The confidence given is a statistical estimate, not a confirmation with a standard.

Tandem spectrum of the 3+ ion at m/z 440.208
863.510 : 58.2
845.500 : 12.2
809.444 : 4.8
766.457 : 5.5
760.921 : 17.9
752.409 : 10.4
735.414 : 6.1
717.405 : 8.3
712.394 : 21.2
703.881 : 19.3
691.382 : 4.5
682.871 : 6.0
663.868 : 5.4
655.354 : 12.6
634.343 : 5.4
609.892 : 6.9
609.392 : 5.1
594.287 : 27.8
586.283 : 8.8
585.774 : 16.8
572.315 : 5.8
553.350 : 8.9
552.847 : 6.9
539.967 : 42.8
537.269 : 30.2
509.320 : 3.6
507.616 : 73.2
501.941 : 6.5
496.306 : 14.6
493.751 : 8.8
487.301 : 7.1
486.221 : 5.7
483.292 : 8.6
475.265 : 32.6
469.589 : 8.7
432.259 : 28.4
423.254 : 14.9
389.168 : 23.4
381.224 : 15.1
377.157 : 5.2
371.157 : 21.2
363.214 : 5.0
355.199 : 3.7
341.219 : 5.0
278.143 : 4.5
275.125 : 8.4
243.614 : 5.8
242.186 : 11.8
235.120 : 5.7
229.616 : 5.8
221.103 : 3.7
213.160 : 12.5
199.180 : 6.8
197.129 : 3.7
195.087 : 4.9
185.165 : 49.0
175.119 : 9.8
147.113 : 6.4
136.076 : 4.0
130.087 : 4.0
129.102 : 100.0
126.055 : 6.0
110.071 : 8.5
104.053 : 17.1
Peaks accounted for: 175.119: y1, 493.751: y9^2, 537.269: y10^2, 594.287: y11^2, 752.409: y6-NH3, 585.774: y11-NH3^2, 104.053: imm. M
Putative IDs: {"MNSGGCNIRNPR": 0.90}
Theoretical neutral mass: 1317.6030 Da; Share of listed intensity explained: 13%; Backbone bonds with an ion: 4 of 11; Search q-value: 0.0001; From protein: Glycosyl hydrolase family 98 putative carbohydrate-binding module domain-containing protein (Amuc_0026, B2UL84); Order not fixed by the main ion series: G4-P11

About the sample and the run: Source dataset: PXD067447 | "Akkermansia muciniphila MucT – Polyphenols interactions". In terms of species, the sample is from Akkermansia muciniphila ATCC BAA-835. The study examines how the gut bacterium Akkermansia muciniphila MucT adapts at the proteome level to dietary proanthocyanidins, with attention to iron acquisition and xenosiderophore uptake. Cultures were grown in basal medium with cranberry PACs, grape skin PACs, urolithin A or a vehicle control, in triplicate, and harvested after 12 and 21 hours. Sample conditions: strain: MucT (ATCC BAA-835); material: cells; medium: basal medium; treatment: vehicle control; time: 21 h. The proteins underwent trypsin digestion. Spectra from Orbitrap Exploris 480, fragmentation method HCD.